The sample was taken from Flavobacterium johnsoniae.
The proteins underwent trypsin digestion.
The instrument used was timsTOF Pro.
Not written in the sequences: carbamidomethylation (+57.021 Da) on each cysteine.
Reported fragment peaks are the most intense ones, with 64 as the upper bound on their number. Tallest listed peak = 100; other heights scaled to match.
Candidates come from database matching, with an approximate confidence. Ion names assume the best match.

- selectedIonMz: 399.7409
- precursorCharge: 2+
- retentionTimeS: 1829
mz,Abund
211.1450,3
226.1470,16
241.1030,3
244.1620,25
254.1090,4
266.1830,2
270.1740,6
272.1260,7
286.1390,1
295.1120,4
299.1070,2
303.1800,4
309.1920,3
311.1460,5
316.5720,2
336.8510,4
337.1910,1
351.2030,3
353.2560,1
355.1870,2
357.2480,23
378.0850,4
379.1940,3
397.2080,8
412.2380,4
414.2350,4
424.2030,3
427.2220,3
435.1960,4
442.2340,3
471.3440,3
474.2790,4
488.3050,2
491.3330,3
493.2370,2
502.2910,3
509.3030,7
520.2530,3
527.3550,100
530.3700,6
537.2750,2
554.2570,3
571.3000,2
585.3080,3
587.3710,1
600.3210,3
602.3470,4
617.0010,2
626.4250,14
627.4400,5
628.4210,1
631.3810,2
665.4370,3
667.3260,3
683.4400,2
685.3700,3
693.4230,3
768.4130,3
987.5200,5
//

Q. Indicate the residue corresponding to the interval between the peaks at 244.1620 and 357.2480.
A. The gap amounts to 113.0860; the matching residue is leucine or isoleucine (L/I) at residue mass 113.0841.

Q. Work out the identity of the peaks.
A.
* 244.1620 = y2
* 357.2480 = y3
* 527.3550 = y5
* 626.4250 = y6
* 683.4400 = y7
* 272.1260 = b3
* 442.2340 = b5
* 254.1090 = b3-H2O
* 414.2350 = a5
* 211.1450 = int(LP)

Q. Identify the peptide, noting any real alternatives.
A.
1. DGVGLLPK, 99%

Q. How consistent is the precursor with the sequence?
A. m/z calculated: 399.7396. Resulting error: +3.2 ppm.

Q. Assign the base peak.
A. The peak at m/z 527.3550 is the ion y5, which here means the last 5 residues (GLLPK), charge 1+.

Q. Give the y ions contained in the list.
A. y2, y3, y5, y6 and y7.